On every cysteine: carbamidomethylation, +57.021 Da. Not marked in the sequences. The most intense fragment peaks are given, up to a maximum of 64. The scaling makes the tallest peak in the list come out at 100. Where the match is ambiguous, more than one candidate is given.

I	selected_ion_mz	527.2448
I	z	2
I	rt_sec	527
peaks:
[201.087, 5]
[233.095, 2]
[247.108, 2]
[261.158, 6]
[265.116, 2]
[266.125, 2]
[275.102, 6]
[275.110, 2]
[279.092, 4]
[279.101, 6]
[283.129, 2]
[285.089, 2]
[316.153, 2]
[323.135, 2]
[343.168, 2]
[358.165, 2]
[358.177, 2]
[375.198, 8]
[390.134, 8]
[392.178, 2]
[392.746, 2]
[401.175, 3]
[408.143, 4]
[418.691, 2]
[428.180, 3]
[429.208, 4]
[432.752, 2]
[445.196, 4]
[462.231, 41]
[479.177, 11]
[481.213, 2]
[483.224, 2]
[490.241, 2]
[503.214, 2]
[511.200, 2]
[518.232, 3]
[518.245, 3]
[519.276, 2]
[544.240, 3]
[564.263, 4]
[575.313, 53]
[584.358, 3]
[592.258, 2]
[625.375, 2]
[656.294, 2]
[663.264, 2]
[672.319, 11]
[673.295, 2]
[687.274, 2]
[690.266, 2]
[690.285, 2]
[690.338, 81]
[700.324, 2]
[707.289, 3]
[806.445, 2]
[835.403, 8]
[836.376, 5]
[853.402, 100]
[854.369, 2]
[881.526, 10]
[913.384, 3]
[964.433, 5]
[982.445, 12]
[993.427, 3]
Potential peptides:
#1 AEYDLSNNK | 99%
Mods: none
Elemental formula: C44H68N12O18
Calculated monoisotopic mass: 1052.4775 Da
Precursor mass error: -2.3 ppm
Cleavages seen: 7 of 8
Protein match: Valine--tRNA ligase (valS, B2UMS7)
Location: 757-765
Assigned peaks: 261.16 is y2 +NK, 375.20 is y3 +N, 462.23 is y4 +S, 575.31 is y5 +L, 690.34 is y6 +D, 853.40 is y7 +Y, 982.45 is y8 +E, 201.09 is b2 +AE, 479.18 is b4 +YD, 592.26 is b5 +L, 835.40 is y7-H2O, 836.38 is y7-NH3, 418.69 is y7-NH3 2+, 964.43 is y8-H2O, 564.26 is a5, 518.25 is precursor-H2O 2+, 392.18 is internal YDL, 429.21 is internal LSNN

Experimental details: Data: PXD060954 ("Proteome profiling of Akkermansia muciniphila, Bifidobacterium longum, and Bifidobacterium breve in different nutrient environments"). Species sampled: Akkermansia muciniphila ATCC BAA-835. The sample: strain: ATCC BAA-835; treatment: monoculture; medium: BHI base medium; material: cell pellet; time: 24 h. Digestion of the proteins employed trypsin. For these measurements the instrument was timsTOF Pro.